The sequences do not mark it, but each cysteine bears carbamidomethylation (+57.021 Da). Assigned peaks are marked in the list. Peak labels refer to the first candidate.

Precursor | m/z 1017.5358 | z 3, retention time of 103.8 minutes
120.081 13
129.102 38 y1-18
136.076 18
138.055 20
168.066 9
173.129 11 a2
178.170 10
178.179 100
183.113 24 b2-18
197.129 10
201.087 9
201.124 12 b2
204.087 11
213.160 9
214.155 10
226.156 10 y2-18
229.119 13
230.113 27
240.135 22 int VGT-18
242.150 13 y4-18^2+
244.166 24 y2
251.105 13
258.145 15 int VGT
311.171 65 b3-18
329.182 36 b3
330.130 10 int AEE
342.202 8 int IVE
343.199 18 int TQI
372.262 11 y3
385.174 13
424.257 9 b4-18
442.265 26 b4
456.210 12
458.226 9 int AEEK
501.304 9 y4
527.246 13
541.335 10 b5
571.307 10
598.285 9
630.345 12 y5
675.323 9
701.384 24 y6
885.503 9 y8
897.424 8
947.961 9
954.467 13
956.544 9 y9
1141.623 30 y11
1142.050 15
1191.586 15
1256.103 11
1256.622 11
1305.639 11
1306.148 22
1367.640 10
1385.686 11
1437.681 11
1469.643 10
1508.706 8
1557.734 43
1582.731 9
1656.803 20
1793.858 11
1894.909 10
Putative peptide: VTQIVEVGTMVTHVGDENGQAAIAEEKPK, 90%
Modifications: none
Molecular formula: C130H216N36O46S
Monoisotopic mass: 3049.5390 Da
Error: +15.3 ppm
Cleavages seen: 12 of 28
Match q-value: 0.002
Order not fixed by the main ion series: V1-T2, E6-N18, G19-Q20, A22-I23, P28-K29

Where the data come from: The peptides come from proteins digested with trypsin. Instrument used: Orbitrap Fusion Lumos. Fragmentation used: HCD.